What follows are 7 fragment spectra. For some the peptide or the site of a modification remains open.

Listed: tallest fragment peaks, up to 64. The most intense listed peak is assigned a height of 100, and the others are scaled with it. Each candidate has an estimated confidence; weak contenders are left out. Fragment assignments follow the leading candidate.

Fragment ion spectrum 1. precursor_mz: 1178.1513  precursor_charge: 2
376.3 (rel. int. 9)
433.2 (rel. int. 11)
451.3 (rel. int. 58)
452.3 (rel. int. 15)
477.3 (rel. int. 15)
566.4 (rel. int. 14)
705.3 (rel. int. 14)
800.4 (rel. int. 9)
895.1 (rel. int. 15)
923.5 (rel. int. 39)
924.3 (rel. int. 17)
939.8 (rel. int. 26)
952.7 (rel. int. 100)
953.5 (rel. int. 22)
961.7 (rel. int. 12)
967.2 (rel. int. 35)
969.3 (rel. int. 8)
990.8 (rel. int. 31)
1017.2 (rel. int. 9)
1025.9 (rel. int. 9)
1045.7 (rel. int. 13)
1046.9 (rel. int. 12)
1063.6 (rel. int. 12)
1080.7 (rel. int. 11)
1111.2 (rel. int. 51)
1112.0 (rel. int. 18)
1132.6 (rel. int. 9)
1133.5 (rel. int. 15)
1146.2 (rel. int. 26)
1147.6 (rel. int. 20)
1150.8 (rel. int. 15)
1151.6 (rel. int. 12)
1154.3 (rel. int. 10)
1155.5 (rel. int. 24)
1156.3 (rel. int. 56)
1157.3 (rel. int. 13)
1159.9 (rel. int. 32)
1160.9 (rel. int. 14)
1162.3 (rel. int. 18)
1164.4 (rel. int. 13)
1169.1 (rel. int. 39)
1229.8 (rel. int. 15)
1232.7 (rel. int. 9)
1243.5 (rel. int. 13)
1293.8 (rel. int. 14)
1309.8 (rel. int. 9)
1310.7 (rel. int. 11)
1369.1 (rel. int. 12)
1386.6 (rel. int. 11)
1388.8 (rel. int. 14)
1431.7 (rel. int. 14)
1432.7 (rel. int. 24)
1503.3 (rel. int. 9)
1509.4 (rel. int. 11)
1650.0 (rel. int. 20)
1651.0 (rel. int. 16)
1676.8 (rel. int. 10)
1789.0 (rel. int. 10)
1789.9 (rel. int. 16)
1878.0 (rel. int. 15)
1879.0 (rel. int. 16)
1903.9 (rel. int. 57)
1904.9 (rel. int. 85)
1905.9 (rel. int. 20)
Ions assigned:
- 451.3: y1 +K[TMTpro]
- 566.4: y2 +D
- 923.5: y5 +PFI
- 1309.8: y9
- 1650.0: y12 +PSR
- 1878.0: y14 +PM
- 939.8: y14 2+
- 376.3: b1 +[TMTpro]-A
- 477.3: b2 +T
- 705.3: b4 +PM
- 1045.7: b7 +PSR
- 1229.8: b9 +PS
- 1431.7: b11 +TT
- 1789.0: b14 +PFI
- 895.1: b14 2+
- 1903.9: b15 +D
- 952.7: b15 2+
- 433.2: y1-H2O
- 1169.1: precursor-H2O 2+
- 452.3: y1 isotope
- 924.3: y5 isotope
- 1651.0: y12 isotope
- 1879.0: y14 isotope
Top candidate: [TMTpro]-ATPMPSRPSTTPFIDK[TMTpro] via the M+1 peak
Conf.: confident
Next best: none in contention

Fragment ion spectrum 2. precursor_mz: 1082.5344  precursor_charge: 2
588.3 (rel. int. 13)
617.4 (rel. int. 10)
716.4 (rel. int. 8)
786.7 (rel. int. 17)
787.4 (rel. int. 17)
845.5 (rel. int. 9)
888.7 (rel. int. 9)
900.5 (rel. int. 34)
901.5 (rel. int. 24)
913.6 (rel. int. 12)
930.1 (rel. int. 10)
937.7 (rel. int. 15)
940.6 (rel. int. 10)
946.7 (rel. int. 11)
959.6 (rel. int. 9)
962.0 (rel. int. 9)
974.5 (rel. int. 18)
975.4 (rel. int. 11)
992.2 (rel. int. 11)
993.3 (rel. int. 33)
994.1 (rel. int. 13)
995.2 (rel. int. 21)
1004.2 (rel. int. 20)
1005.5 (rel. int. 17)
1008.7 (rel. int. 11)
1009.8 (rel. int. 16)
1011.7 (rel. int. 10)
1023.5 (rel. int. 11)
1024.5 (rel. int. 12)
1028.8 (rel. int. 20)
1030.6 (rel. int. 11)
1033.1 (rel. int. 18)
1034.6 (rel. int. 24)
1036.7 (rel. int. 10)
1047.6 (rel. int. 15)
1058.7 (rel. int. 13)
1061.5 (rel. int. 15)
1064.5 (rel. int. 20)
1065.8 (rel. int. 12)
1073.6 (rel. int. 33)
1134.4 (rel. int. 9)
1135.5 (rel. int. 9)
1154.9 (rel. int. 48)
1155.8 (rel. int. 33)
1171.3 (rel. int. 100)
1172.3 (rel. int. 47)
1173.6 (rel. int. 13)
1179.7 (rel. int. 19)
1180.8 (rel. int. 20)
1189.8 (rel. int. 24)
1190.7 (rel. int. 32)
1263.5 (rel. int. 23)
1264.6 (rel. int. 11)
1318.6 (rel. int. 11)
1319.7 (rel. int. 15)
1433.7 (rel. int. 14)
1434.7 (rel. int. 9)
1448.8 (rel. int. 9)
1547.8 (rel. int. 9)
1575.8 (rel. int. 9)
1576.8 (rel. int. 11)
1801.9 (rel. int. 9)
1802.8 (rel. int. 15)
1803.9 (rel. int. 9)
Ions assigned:
- 617.4: y4
- 900.5: y7 +GLL
- 1318.6: y10 +EC[Carbamidomethyl]E
- 1575.8: y12 +QE
- 1801.9: y14 +PE
- 588.3: b3 +[TMTpro]-GPE
- 716.4: b4 +Q
- 845.5: b5 +E
- 974.5: b6 +E
- 1134.4: b7 +C[Carbamidomethyl]
- 1263.5: b8 +E
- 1433.7: b10 +GL
- 1802.8: b13 +LQQ
- 975.4: b6 isotope
- 1264.6: b8 isotope
- 1434.7: b10 isotope
- 1803.9: b13 isotope
Top candidate: [TMTpro]-GPEQEEC[Carbamidomethyl]EGLLQQWR via the M+1 peak
Conf.: leaning
Next best: [TMTpro]-GPEQEEC[Carbamidomethyl]EGLLQQ[Deamidated]WR (doubtful); [TMTpro]-GPEQEEC[Carbamidomethyl]EGLLQ[Deamidated]QWR (doubtful)
Deamidation and a 13C precursor both add about 1 Da.

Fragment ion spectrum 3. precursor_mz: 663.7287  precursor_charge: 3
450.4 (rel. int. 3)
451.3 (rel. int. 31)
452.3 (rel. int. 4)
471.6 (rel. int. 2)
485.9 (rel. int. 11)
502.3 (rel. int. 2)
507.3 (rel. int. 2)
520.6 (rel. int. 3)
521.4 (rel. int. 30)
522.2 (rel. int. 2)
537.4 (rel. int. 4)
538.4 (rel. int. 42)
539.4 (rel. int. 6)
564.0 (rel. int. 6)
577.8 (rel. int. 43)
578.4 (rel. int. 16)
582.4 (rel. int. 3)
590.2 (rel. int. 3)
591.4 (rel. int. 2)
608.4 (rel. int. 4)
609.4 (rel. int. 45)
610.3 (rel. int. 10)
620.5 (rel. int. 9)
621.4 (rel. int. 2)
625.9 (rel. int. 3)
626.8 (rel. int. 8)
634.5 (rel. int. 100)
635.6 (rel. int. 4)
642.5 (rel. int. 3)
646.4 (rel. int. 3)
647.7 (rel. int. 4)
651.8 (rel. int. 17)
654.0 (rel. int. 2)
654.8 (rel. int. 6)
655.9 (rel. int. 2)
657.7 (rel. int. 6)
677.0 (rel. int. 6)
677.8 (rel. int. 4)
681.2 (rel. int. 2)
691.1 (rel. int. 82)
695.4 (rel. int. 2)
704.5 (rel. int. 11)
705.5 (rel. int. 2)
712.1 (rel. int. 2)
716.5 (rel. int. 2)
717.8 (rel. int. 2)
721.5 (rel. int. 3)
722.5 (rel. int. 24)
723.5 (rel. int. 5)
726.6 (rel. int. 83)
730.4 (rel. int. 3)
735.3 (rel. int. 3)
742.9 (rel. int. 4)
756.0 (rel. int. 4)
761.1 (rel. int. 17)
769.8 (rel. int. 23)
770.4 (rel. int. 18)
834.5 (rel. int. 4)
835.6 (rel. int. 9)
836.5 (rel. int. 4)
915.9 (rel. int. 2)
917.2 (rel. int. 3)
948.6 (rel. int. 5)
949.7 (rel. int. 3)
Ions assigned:
- 451.3: y1 +K[TMTpro]
- 538.4: y2 +S
- 609.4: y3 +A
- 722.5: y4 +L
- 835.6: y5 +L
- 948.6: y6 +L
- 485.9: b6 2+
- 521.4: b7 2+ +A
- 577.8: b8 2+ +L
- 634.5: b9 2+ +L
- 691.1: b10 2+ +L
- 726.6: b11 2+ +A
- 769.8: b12 2+ +S
- 704.5: y4-H2O
- 761.1: b12-H2O 2+
- 452.3: y1 isotope
- 539.4: y2 isotope
- 610.3: y3 isotope
- 723.5: y4 isotope
- 836.5: y5 isotope
- 949.7: y6 isotope
Top candidate: [TMTpro]-N[Deamidated]GLWGHALLLASK[TMTpro]
Conf.: fairly confident
Next best: none in contention

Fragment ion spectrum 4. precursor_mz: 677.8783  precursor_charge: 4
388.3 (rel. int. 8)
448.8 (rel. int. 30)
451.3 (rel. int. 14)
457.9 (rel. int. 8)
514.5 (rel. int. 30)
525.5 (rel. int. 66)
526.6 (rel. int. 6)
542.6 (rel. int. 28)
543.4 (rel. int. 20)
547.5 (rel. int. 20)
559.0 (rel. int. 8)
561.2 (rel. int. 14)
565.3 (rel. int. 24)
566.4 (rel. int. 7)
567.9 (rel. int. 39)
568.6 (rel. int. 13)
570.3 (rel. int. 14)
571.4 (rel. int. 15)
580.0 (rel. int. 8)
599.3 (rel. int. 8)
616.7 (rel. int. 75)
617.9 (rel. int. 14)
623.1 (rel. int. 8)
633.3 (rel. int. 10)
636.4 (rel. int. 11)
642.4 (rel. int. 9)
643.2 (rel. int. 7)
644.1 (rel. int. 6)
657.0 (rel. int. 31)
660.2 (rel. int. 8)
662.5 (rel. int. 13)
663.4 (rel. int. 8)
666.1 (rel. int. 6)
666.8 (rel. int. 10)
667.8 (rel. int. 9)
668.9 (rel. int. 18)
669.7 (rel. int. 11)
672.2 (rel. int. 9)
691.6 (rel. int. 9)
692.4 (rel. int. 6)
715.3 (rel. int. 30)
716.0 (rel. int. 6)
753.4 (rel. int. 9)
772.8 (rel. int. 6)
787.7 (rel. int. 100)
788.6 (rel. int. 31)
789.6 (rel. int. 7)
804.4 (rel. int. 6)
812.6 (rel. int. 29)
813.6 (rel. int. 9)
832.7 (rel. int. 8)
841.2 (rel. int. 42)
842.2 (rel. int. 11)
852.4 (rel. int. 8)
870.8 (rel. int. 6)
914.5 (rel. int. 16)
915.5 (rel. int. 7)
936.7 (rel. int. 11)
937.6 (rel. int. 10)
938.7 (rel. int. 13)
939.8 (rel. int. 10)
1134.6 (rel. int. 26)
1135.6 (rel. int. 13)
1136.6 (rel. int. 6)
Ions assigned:
- 451.3: y1 +K[TMTpro]
- 565.3: y2 +N
- 636.4: y3 +A
- 1134.6: y8
- 567.9: y8 2+
- 812.6: y10 2+ +GK[TMTpro]
- 841.2: y11 2+ +G
- 561.2: y11 3+
- 914.5: b7
- 571.4: b10 2+ +LGG
- 787.7: b11 2+ +K[TMTpro]
- 804.4: y5-H2O
- 566.4: y2 isotope
- 915.5: b7 isotope
- 1135.6: y8 isotope
Top candidate: [TMTpro]-GGGFFSGLGGK[TMTpro]PSQDAANK[TMTpro] via the M+1 peak
Conf.: fairly confident
Next best: none in contention

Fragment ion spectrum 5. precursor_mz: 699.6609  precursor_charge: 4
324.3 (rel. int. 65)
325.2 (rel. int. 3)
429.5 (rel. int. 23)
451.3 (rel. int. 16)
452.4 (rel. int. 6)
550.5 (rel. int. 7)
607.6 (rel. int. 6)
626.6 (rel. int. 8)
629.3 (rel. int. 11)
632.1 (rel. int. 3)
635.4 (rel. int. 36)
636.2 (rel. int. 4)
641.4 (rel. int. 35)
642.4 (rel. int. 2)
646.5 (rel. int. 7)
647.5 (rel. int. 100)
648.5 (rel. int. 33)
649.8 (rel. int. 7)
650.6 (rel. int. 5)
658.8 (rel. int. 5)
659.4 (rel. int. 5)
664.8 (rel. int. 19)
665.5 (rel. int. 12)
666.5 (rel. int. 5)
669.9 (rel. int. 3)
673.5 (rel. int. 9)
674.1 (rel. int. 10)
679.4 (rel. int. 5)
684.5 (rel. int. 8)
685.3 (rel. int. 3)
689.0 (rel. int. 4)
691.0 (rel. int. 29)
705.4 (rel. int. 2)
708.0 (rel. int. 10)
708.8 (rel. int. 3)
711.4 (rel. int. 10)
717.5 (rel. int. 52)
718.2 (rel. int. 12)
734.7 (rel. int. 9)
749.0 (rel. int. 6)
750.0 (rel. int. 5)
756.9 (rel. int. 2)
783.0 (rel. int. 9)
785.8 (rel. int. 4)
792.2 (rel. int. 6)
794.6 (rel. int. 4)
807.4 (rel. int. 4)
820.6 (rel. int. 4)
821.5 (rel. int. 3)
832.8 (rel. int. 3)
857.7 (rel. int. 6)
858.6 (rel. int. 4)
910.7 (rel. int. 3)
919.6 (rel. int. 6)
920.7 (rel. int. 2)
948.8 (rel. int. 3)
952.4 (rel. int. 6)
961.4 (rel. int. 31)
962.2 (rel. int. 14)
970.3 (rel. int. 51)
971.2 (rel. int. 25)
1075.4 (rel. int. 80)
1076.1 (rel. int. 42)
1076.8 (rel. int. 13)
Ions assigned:
- 451.3: y1 +K[TMTpro]
- 550.5: y2 +V
- 647.5: y3 +P
- 324.3: y3 2+
- 857.7: y5 +PI
- 429.5: y5 2+
- 664.8: y10 2+
- 734.7: b10 2+
- 919.6: b14 2+
- 970.3: b15 2+ +T
- 1075.4: b17 2+ +PI
- 717.5: b17 3+
- 629.3: y3-H2O
- 783.0: b11-H2O 2+
- 452.4: y1 isotope
- 648.5: y3 isotope
- 858.6: y5 isotope
Top candidate: [TMTpro]-LLHYLGHVMVN[Deamidated]GPTTPIPVK[TMTpro]
Conf.: leaning
Next best: none in contention

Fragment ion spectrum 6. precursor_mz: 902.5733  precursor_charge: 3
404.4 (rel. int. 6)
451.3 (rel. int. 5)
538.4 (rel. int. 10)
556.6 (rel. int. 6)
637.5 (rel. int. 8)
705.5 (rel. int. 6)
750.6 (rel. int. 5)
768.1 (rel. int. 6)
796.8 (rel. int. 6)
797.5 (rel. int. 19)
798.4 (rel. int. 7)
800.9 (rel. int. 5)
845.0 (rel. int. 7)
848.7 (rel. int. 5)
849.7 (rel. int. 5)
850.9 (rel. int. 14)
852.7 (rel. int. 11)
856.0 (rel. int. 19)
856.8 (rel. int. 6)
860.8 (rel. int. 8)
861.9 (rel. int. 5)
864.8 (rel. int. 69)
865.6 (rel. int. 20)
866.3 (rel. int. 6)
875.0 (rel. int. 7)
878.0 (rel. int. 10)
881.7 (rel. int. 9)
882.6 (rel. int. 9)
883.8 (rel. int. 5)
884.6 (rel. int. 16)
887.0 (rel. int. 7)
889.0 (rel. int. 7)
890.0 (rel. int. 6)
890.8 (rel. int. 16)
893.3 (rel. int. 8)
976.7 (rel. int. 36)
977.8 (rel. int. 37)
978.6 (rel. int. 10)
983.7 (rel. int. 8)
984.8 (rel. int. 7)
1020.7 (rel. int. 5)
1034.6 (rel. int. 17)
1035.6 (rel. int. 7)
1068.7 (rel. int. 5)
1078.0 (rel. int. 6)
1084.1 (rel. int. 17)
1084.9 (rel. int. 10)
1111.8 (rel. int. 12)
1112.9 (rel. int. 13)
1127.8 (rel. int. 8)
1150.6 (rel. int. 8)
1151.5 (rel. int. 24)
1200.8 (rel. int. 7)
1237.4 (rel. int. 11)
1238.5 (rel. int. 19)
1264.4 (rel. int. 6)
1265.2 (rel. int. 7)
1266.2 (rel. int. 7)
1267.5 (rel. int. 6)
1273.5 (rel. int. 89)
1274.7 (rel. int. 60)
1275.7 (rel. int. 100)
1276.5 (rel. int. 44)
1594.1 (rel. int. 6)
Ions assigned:
- 451.3: y1 +K[TMTpro]
- 538.4: y2 +S
- 637.5: y3 +V
- 750.6: y4 +I
- 976.7: y6 +PE
- 1150.6: y12 2+
- 404.4: b1 +[TMTpro]-V
- 983.7: b3 +FK[TMTpro]
- 1111.8: b4 +Q
- 556.6: b4 2+
- 864.8: b7 2+ +PSK[TMTpro]
- 977.8: b9 2+ +PE
- 1034.6: b10 2+ +I
- 1084.1: b11 2+ +V
Top candidate: [TMTpro]-VFK[TMTpro]QPSK[TMTpro]PEIVSK[TMTpro] via the M+2 peak
Conf.: leaning
Next best: [TMTpro]-VFK[TMTpro]Q[Deamidated]PSK[TMTpro]PEIVSK[TMTpro] via the M+1 peak (doubtful)
Deamidation and a 13C precursor both add about 1 Da.

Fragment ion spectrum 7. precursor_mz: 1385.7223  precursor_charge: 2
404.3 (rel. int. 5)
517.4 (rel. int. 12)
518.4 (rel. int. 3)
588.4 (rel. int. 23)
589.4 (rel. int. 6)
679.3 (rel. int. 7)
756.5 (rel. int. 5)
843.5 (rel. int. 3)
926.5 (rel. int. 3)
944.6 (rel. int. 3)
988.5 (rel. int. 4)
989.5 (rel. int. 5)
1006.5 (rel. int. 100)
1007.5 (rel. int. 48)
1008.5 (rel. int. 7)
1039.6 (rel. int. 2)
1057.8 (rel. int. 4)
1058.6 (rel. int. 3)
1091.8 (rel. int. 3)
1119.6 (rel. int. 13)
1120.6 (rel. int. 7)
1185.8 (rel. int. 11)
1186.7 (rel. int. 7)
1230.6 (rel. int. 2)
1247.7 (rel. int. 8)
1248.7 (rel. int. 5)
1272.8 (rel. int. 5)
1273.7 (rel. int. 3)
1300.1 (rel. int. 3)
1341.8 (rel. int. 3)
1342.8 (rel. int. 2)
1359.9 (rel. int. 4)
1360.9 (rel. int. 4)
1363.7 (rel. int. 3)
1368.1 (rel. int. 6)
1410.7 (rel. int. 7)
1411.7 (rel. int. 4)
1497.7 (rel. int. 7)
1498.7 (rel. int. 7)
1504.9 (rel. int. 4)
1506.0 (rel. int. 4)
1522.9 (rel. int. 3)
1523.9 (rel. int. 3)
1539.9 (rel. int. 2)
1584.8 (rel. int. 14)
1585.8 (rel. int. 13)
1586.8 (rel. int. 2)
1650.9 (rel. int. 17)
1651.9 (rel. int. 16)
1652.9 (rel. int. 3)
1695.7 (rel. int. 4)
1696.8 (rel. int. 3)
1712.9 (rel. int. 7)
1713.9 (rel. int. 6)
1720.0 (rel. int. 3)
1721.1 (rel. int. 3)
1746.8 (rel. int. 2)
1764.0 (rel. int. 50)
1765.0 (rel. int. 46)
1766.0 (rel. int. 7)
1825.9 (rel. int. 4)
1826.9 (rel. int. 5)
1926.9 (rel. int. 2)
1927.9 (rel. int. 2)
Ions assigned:
- 679.3: y6
- 1006.5: y9 +PTE
- 1119.6: y10 +I
- 1247.7: y11 +Q
- 1410.7: y12 +Y
- 1497.7: y13 +S
- 1584.8: y14 +S
- 1712.9: y15 +Q
- 1825.9: y16 +L
- 1926.9: y17 +T
- 1091.8: y20 2+ +PAS
- 404.3: b1 +[TMTpro]-V
- 517.4: b2 +L
- 588.4: b3 +A
- 756.5: b5 +PA
- 843.5: b6 +S
- 944.6: b7 +T
- 1057.8: b8 +L
- 1185.8: b9 +Q
- 1272.8: b10 +S
- 1359.9: b11 +S
- 1522.9: b12 +Y
- 1650.9: b13 +Q
- 1764.0: b14 +I
- 988.5: y9-H2O
- 989.5: y9-NH3
- 1230.6: y11-NH3
- 1695.7: y15-NH3
- 926.5: b7-H2O
- 1039.6: b8-H2O
- 1341.8: b11-H2O
- 1342.8: b11-NH3
- 1504.9: b12-H2O
- 518.4: b2 isotope
- 589.4: b3 isotope
- 1007.5: y9 isotope
- 1058.6: b8 isotope
- 1120.6: y10 isotope
- 1186.7: b9 isotope
- 1248.7: y11 isotope
- 1273.7: b10 isotope
- 1360.9: b11 isotope
- 1411.7: y12 isotope
- 1498.7: y13 isotope
- 1506.0: b12-H2O isotope
- 1523.9: b12 isotope
- 1585.8: y14 isotope
- 1651.9: b13 isotope
- 1696.8: y15-NH3 isotope
- 1713.9: y15 isotope
- 1765.0: b14 isotope
- 1826.9: y16 isotope
- 1927.9: y17 isotope
Top candidate: [TMTpro]-VLAPASTLQSSYQIPTENSMTAR via the M+1 peak
Conf.: leaning
Next best: [TMTpro]-VLAPASTLQSSYQ[Deamidated]IPTENSMTAR (doubtful)
Deamidation and a 13C precursor both add about 1 Da.

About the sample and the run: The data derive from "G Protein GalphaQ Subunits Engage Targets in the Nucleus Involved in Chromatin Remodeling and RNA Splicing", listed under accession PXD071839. The sample was prepared from Homo sapiens. Experimental condition: strain: HEK293A; material: cells; extract: streptavidin pulldown of biotinylated proteins; multiplexed conditions: Galphaq(Q209L)-TurboID, Galphaq(wild type)-TurboID, TurboID-CaaX control. Cleaved with trypsin. Acquired on Orbitrap Fusion with CID. MS2 resolution: low (0.5 m/z tolerance).